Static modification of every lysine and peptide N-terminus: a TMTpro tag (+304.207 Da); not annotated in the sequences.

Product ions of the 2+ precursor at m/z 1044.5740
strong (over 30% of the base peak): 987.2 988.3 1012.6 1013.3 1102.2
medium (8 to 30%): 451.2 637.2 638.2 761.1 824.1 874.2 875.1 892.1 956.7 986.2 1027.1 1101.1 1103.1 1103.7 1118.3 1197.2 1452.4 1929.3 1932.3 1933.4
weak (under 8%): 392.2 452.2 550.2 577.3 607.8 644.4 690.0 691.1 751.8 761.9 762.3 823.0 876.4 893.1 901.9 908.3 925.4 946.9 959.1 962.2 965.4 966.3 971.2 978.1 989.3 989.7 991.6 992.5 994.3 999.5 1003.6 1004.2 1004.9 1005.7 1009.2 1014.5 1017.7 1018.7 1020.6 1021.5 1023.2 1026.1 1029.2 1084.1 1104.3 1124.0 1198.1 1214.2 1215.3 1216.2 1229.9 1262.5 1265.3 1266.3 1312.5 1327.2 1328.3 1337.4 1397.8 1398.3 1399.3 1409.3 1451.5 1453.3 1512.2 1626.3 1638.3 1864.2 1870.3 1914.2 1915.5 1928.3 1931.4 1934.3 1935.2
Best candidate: SANIALIN(+0.98)YADGEK
Match confidence: 99%
Next best: none
Calculated mass: 2087.1396 Da | Error: -2.9 ppm | Explained intensity: 35% | Bond coverage: 8 of 13 | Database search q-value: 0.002 | Precursor neutral mass: 2087.133 Da | Stretches of unproven order: S1-I4, A10-D11, G12-E13
Fragment ions:
mz,ion
987.2,b7
1102.2,b8
988.3,b7 iso1
637.2,y3
1103.1,b8 iso1
874.2,b6
1101.1,y7
986.2,y6
451.2,y1
875.1,b6 iso1
761.1,b5
1197.2,y8-NH3
638.2,y3 iso1
823.0,y5
690.0,b4
1451.5,b11
1198.1,y8-NH3 iso1
1265.3,b9
452.2,y1 iso1

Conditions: Sample organism: Bacillus phage SPO1. Experimental condition: material: phage-infected cell lysate; extract: soluble protein after heat treatment (PISA); multiplexed conditions: buffer control, 3′3′-cGAMP 200 µM, 3′3′-cGG 200 µM; heat gradient 48–58 °C. The protease used was trypsin. Note that the data were acquired on Orbitrap Eclipse with CID fragmentation. The fragment scans are low resolution (about ±0.5 m/z).